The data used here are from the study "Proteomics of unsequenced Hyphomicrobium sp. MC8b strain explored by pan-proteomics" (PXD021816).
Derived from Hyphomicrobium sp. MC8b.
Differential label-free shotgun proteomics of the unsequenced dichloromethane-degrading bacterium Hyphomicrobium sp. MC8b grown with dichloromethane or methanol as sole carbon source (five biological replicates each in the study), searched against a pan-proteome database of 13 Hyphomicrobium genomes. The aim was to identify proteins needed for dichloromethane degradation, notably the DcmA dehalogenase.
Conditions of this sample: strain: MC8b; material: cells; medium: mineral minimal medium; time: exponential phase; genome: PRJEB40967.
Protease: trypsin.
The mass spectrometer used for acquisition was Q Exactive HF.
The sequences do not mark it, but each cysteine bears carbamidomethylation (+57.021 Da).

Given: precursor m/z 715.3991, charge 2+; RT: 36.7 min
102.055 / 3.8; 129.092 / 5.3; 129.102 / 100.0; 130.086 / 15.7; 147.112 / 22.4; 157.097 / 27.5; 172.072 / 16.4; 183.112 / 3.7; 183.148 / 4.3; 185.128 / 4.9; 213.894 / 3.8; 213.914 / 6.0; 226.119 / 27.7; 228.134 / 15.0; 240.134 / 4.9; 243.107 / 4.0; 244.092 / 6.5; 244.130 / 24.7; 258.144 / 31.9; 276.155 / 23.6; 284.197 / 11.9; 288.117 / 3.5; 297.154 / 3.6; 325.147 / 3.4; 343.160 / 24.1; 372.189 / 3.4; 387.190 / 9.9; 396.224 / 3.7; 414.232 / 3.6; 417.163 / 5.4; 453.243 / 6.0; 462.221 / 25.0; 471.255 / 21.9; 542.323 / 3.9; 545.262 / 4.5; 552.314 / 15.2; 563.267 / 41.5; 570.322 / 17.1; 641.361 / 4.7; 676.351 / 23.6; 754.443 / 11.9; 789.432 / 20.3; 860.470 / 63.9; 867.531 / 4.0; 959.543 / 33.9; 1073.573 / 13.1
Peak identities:
ion	m/z
y1 +K	147.11
y2 +E	276.16
y4 +GE	462.22
y5 +T	563.27
y6 +I	676.35
y7 +L	789.43
y8 +A	860.47
y9 +V	959.54
b2 +VG	157.10
b3 +A	228.13
b4 +D	343.16
b5 +K	471.26
b6 +V	570.32
b7 +A	641.36
b8 +L	754.44
b9 +I	867.53
y1-NH3	130.09
y2-H2O	258.14
y3-H2O	387.19
b4-H2O	325.15
b5-H2O	453.24
b6-H2O	552.31
a2	129.10
internal-AL	185.13
internal-GAD	244.09
internal-DK	244.13
internal-VAL	284.20
internal-TGE	288.12
internal-GADK	372.19
internal-ADKV	414.23
internal-TGEE	417.16
immonium E	102.06
Possible peptides:
1) VGADKVALITGEEK (confident)
Theoretical neutral mass: 1428.7824 Da; Mass error: +0.9 ppm; Bond coverage: 11 of 13; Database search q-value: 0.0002; Protein match: ATP-dependent RNA helicase SUPV3L1/SUV3 (SAMN04488557_3139, A0A1I7NS09); Location: 58-71; Neutral mass: 1428.784 Da